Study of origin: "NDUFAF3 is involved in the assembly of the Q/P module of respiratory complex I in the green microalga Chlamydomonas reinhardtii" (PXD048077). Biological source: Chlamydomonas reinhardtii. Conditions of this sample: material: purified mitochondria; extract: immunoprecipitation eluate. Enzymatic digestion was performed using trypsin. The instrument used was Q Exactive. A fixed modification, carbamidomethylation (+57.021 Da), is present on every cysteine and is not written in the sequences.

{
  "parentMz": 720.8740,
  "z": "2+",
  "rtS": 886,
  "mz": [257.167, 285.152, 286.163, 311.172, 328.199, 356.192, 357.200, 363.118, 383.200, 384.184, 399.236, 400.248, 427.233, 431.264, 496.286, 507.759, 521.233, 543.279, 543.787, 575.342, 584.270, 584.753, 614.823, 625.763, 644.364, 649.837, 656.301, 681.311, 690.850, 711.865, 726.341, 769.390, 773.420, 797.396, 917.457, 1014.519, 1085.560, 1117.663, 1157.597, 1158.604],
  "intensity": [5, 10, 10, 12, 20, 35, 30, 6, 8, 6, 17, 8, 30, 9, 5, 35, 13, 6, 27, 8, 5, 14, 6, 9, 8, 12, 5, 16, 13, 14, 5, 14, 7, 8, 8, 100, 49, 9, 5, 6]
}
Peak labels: 285.15 = b4 | 311.17 = AAAP internal | 328.20 = a5 | 356.19 = b5 | 399.24 = a6 | 427.23 = b6 | 431.26 = y5 | 507.76 = y12 2+ | 543.28 = y13 2+ | 644.36 = y8 | 649.84 = y16 2+ | 711.87 = parent-H2O 2+ | 773.42 = y9 | 917.46 = y11 | 1014.52 = y12 | 1085.56 = y13
Assignment: AAAAAAPGSEAAAAAAAK
Posterior probability: 0.90
Other contenders: none close
Precursor error: -2.4 ppm; Share of listed intensity explained: 61%; Bonds covered: 8 of 17; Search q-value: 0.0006; Organism: Chlamydomonas reinhardtii